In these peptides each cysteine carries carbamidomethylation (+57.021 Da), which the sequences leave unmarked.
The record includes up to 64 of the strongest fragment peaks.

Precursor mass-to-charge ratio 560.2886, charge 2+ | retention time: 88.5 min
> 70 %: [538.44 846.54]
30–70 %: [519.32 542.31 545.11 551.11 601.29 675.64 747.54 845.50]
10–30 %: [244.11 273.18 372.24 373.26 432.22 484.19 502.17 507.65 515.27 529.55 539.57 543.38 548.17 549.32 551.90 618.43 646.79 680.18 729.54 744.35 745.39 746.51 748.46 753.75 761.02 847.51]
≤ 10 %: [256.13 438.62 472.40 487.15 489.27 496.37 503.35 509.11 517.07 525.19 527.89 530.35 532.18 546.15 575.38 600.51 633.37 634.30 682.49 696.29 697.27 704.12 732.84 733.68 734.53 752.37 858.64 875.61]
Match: (+43.01)-EESLVFPQK 55%
Observed mass: 1118.563 Da
Fragment ions:
- 551.11: p-H2O 2+
- 519.32: y4
- 601.29: b5
- 845.50: b7
- 618.43: y5
- 372.24: y3
- 484.19: b4-H2O
- 502.17: b4
- 503.35: b4 M+1

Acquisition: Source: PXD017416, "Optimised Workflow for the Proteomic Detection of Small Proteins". The biological source of the sample is Bacillus subtilis subsp. subtilis str. 168. Recorded for this sample: strain: 168 trp+; material: cells; extract: Lys-C digest; method: LTQ Orbitrap Elite, CID. Method used for fragmentation: CID. Expect fragment mass errors of up to 0.5 m/z.